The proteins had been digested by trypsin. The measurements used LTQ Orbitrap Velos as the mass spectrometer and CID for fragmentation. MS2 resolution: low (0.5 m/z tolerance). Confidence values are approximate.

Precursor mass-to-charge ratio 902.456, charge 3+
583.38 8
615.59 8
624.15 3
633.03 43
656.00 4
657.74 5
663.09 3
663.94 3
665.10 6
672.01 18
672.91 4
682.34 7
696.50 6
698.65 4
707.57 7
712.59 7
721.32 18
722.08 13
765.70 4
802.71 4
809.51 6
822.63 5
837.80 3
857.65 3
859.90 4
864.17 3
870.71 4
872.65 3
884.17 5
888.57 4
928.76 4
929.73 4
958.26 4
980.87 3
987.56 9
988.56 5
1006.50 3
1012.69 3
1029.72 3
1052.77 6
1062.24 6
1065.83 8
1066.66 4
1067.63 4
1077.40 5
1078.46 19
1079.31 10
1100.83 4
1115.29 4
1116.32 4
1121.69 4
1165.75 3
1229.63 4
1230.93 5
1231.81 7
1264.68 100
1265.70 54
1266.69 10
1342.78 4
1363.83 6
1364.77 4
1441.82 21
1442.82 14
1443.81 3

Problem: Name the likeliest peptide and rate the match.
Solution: MDKVADDLVNQLVPDNELLSSYAR (prob. 99%)

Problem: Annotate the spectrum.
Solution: 1264.68 -> y11, 1265.70 -> y11 M+1, 633.03 -> y11²⁺, 1441.82 -> b13, 672.01 -> b12²⁺, 721.32 -> b13²⁺, 1442.82 -> b13 M+1, 987.56 -> b9, 583.38 -> y5, 696.50 -> y6, 1363.83 -> y12, 1062.24 -> b19²⁺, 809.51 -> y7, 988.56 -> b9 M+1, 1342.78 -> b12, 1364.77 -> y12 M+1, 888.57 -> b8, 1229.63 -> b11

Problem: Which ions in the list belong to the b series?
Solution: b8, b9, b11, b12, b13 and b19.